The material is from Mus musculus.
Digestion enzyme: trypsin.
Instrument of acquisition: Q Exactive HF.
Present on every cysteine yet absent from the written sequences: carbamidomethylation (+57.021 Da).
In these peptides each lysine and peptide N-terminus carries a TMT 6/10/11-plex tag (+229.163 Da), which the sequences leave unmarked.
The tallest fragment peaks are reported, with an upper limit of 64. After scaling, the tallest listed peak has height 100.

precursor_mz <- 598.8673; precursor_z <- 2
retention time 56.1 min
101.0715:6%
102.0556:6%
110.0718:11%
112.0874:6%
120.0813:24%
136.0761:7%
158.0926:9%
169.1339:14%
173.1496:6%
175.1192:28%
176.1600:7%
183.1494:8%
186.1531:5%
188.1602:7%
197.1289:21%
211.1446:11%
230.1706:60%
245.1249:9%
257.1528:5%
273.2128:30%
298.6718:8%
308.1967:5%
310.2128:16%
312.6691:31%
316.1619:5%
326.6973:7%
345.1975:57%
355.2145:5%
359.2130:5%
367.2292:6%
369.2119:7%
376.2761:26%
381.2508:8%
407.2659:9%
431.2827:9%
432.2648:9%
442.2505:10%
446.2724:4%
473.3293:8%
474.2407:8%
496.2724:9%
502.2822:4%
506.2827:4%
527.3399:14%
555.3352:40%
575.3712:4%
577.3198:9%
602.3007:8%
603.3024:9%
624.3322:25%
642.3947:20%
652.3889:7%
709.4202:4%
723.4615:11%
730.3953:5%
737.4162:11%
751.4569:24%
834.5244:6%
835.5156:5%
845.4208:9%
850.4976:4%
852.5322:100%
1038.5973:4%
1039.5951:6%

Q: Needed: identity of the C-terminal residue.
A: R = arginine.

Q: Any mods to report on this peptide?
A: Modifications to report: none.

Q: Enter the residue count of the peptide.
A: The peptide has 9 residues.

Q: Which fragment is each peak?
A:
175.1192	y(1) +R
446.2724	y(4) +IAS
642.3947	y(6) +PV
852.5322	y(8) +PL
345.1975	b(1) +D
442.2505	b(2) +P
555.3352	b(3) +L
652.3889	b(4) +P
751.4569	b(5) +V
158.0926	y(1)-NH3
245.1249	y(2)-NH3
316.1619	y(3)-NH3
834.5244	y(8)-H2O
527.3399	a(3)
723.4615	a(5)
308.1967	int. PLP
310.2128	int. LPV
381.2508	int. PVIA
407.2659	int. PLPV
112.0874	Imm-R-NH3
230.1706	cleaved tag

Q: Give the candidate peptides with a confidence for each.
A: DPLPVIASR
Confidence: 0.99